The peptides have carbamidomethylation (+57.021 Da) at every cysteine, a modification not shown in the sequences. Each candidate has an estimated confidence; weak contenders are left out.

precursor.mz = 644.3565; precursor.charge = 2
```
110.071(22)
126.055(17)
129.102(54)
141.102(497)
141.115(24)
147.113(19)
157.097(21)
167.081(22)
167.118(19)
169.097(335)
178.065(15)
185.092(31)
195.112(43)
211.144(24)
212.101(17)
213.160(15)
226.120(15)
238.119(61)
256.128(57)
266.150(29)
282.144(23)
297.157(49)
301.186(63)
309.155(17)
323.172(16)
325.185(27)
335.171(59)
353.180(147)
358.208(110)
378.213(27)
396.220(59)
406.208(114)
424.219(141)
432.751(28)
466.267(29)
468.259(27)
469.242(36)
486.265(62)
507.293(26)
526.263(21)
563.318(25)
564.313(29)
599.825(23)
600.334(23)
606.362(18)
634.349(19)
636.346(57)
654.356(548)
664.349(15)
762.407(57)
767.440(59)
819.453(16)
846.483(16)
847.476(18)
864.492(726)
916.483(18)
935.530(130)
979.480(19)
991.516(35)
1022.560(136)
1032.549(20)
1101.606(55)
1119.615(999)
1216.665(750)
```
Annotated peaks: 147.113: y1 +K, 301.186: y3 +PG, 358.208: y4 +G, 486.265: y5 +Q, 654.356: y7 +PA, 767.440: y8 +L, 864.492: y9 +P, 432.751: y9^2, 935.530: y10 +A, 1022.560: y11 +S, 1119.615: y12 +P, 1216.665: y13 +P, 169.097: b2 +AP, 266.150: b3 +P, 353.180: b4 +S, 424.219: b5 +A, 634.349: b7 +PL, 129.102: y1-H2O, 469.242: y5-NH3, 1101.606: y12-H2O, 335.171: b4-H2O, 406.208: b5-H2O, 141.102: a2, 325.185: a4, 606.362: a7, 157.097: int(PS-CO), 167.081: int(PS-H2O), 167.118: int(PP-CO), 185.092: int(PS), 195.112: int(PP), 211.144: int(PL), 212.101: int(GPG), 238.119: int(PSA-H2O), 256.128: int(PSA), 282.144: int(PPS), 297.157: int(PAQ), 466.267: int(PSAPL), 507.293: int(PLPAQ), 563.318: int(PPSAPL), 564.313: int(PLPAQG)
Ranked matches:
* APPSAPLPAQGPGK (very strong)
Modifications: none
Matched intensity: 91%
Bonds covered: 11 of 13
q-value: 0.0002
Precursor neutral mass: 1286.698 Da
Residues whose order the peaks leave open: P8-A9, P12-G13

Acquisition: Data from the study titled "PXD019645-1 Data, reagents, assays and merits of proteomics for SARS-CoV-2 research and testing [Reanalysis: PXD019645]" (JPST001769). Proteolytic enzyme: trypsin. Analysis was carried out on Orbitrap Fusion Lumos.